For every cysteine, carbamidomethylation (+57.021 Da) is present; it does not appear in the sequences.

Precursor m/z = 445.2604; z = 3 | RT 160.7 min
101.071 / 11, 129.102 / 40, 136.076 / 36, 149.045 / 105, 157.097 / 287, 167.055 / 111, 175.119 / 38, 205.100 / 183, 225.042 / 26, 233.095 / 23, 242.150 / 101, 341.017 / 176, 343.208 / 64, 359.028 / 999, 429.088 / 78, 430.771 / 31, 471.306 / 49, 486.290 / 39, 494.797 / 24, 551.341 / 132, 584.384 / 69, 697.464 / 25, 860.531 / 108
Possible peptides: {"TMLQYLLKPAR": 0.99}
Modified residues: none
Molecular formula: C61H104N16O15S
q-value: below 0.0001
Order taken from the database: T1-M2, P9-A10
Annotation:
a2 205.100
y9²⁺ 551.341
y7 860.531
y5 584.384
y3 343.208
y4 471.306
y8-NH3²⁺ 486.290
y1 175.119
Imm-Y 136.076
y7²⁺ 430.771
y6 697.464
y8²⁺ 494.797
b2 233.095
Imm-Q 101.071

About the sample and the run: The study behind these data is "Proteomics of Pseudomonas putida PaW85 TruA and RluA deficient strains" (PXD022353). Derived from Pseudomonas putida KT2440. Sample conditions: strain: PaW85 (KT2440 isogenic); material: whole cells; genotype: wild type; medium: M9 glucose + casamino acids; time: mid-log phase. Digestion was done with trypsin. Note that the instrument was LTQ Orbitrap XL.